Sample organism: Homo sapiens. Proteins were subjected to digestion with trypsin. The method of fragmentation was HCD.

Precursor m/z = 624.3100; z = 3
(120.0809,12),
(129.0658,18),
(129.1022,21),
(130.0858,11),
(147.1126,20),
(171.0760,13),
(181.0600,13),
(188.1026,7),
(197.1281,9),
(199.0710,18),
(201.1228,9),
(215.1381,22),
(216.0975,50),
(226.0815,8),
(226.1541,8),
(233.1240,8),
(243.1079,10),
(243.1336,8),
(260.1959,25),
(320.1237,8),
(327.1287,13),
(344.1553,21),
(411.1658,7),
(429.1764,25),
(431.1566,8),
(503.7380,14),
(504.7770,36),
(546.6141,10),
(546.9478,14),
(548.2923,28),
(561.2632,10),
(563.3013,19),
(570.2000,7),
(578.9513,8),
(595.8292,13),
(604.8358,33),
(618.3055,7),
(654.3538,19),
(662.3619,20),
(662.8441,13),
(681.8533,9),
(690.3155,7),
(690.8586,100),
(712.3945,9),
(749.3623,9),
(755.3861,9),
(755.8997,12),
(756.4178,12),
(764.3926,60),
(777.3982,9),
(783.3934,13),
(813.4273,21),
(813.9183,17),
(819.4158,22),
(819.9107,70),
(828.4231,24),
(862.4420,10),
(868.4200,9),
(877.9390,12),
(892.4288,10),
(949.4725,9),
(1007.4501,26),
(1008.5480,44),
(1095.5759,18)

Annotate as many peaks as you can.
690.8586 = y12^2, 819.9107 = y14-17^2, 764.3926 = y13^2, 216.0975 = b2, 1008.5480 = y8, 504.7770 = y8^2, 604.8358 = y10^2, 548.2923 = y9^2, 260.1959 = y2, 828.4231 = y14^2, 215.1381 = int EL-28, 819.4158 = y14-18^2, 344.1553 = b3, 129.1022 = y1-18, 147.1126 = y1, 654.3538 = y5, 1095.5759 = y9, 199.0710 = b2-17, 595.8292 = y10-18^2, 783.3934 = y6, 327.1287 = b3-17, 120.0809 = imm F, 130.0858 = y1-17, 243.1079 = int NQ, 201.1228 = int LS, 755.3861 = y13-18^2, 681.8533 = y12-18^2, 320.1237 = int FGD, 243.1336 = int EL, 226.1541 = int PK, 618.3055 = p-18^3, 188.1026 = a2

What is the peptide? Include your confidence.
TNQFGDLSPKEHQELK (high, 99%)

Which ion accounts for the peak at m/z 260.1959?
Ion y2 is the peak at m/z 260.1959: the last 2 residues (LK), charge 1+.

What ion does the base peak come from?
It is y12^2 at m/z 690.8586: the last 12 residues (GDLSPKEHQELK), charge 2+.

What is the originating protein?
Rap guanine nucleotide exchange factor 5 (RAPGEF5, Q92565), residues 539 to 554.